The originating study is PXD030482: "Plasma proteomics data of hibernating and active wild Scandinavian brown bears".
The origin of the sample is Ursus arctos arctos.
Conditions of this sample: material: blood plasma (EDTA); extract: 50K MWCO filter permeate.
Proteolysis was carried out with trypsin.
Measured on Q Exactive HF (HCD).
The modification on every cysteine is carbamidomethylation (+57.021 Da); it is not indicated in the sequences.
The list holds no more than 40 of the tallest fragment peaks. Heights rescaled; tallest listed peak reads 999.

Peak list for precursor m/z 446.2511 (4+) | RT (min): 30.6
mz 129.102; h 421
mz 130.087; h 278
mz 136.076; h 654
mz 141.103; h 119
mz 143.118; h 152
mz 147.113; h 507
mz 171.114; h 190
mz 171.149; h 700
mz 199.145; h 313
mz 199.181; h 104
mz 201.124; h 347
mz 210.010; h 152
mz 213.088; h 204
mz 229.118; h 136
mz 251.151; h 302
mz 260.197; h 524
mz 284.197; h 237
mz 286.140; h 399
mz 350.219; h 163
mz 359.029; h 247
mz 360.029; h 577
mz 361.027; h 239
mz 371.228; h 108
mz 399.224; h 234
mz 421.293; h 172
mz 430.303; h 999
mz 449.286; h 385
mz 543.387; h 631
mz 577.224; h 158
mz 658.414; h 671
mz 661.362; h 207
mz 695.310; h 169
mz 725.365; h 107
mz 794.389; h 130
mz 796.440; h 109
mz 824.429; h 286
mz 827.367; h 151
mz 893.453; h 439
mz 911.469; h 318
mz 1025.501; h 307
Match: VVLHPDYSNVDIGLIK
Confidence in the match: 99%
PTMs: none
Molecular formula: C82H132N20O24
Error: +1.7 ppm
Bonds covered: 11 of 15
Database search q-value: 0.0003
Observed mass: 1780.975 Da
Residues whose order the peaks leave open: L3-H4, P5-D6, G13-L14
Annotation:
y1-H2O 129.102
y1-NH3 130.087
imm(Y) 136.076
int(IG-CO) 143.118
y1 147.113
int(IG) 171.114
a2 171.149
b2 199.145
int(DI-CO) 201.124
int(PD) 213.088
int(DI) 229.118
int(LH) 251.151
y2 260.197
int(IGL) 284.197
int(DIG) 286.140
int(VLH) 350.219
int(DIGL) 399.224
a4 421.293
y4 430.303
b4 449.286
y5 543.387
int(PDYSN) 577.224
y6 658.414
b6 661.362
a7 796.440
b7 824.429
b8-H2O 893.453
b8 911.469
b9 1025.501